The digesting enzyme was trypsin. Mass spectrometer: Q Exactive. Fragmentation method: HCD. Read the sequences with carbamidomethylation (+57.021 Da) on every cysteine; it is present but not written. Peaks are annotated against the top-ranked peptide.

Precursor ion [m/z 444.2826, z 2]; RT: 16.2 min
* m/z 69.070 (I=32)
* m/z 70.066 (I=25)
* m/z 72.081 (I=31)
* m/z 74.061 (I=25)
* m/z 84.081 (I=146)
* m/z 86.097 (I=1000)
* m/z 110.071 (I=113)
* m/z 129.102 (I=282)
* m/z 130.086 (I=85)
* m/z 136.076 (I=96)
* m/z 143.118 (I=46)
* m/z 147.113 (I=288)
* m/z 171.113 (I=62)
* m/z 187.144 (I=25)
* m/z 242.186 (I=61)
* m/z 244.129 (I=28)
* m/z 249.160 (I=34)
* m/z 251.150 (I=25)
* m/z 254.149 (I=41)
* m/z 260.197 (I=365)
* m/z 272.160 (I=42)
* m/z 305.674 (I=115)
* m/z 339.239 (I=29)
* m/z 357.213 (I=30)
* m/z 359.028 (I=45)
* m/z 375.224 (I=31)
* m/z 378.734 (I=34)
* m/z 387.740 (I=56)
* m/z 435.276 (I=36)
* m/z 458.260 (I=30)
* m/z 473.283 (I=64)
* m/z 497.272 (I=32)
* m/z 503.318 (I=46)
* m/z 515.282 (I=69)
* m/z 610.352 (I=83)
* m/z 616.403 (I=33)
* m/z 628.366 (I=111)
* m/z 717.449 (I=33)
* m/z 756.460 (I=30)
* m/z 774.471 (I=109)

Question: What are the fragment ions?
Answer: immonium L/I = 86.097; y(2) = 260.197; y(1) = 147.113; y(1)-H2O = 129.102; immonium K-NH3 = 84.081; b(6) = 628.366; y(7) = 774.471; y(1)-NH3 = 130.086; b(6)-H2O = 610.352; b(2) = 171.113; y(2)-H2O = 242.186; y(7)^2 = 387.740; a(2) = 143.118; y(4) = 503.318; b(3) = 272.160; b(3)-H2O = 254.149; parent-H2O^2 = 435.276; y(7)-H2O^2 = 378.734; y(5) = 616.403; y(6) = 717.449; y(3) = 375.224; y(3)-H2O = 357.213; internal TIKD = 458.260; y(7)-H2O = 756.460; internal KD = 244.129; immonium T = 74.061

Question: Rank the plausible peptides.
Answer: IGTIKDIK [secure]

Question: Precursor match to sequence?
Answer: Calc. m/z 444.2817, error +2.1 ppm.

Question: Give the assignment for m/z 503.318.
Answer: The m/z 503.318 peak is y(4), meaning the last 4 residues (KDIK), charge 1+.